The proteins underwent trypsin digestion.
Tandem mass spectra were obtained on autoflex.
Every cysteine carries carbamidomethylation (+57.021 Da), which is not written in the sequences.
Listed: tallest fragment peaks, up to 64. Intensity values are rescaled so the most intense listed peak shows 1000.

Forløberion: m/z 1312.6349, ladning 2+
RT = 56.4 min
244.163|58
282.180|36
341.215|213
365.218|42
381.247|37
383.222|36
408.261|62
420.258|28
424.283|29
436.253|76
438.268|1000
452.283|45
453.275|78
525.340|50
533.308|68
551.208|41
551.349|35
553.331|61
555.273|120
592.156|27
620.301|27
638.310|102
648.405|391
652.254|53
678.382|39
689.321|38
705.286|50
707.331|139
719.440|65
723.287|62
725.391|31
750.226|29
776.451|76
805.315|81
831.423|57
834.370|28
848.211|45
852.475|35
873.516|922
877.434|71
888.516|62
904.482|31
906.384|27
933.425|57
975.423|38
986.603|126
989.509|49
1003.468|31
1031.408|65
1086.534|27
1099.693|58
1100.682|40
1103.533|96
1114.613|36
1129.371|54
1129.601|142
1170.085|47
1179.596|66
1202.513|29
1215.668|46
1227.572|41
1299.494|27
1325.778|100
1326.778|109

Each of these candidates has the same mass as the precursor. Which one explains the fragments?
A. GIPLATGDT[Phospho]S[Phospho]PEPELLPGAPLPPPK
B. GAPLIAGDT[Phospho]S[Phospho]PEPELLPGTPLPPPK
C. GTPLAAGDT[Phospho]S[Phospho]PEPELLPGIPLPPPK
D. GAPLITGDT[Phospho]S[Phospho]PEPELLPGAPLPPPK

Candidate A, GIPLATGDT[Phospho]S[Phospho]PEPELLPGAPLPPPK.

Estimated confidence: highly likely
Identified fragments: y(2) 244.163 | y(3) 341.215 | y(4) 438.268 | y(5) 551.349 | y(6) 648.405 | y(7) 719.440 | y(9) 873.516 | y(10) 986.603 | y(11) 1099.693 | y(13) 1325.778 | y(15)(2+) 776.451 | y(23)(2+) 1227.572 | b(4) 381.247 | b(5) 452.283 | b(6) 553.331 | b(8) 725.391 | b(9) 906.384 | b(12) 1299.494 | y(4)-H2O 420.258 | b(10)-H3PO4 975.423 | a(6) 525.340 | internal-PLA 282.180 | internal-PGAPL 436.253 | internal-PGAPLP 533.308 | internal-PLATGD 555.273 | y(13)+i 1326.778